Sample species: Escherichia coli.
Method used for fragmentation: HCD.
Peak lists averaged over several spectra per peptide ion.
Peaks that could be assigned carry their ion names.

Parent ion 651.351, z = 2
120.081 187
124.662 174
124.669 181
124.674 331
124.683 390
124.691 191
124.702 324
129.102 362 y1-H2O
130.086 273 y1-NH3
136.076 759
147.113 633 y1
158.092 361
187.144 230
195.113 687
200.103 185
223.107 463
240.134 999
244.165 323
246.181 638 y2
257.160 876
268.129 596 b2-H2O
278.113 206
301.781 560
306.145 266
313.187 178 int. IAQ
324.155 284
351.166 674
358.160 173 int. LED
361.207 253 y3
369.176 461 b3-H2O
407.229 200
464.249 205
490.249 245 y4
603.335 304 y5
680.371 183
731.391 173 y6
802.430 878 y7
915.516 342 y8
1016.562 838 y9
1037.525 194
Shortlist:
  (cm)-QVTIAQLEDVK | 0.99
Formula: C56H96N14O21 | Share of listed intensity explained: 40% | Source protein: High-affinity zinc uptake system protein ZnuA (znuA, P39172) | Order taken from the database: Q1-V2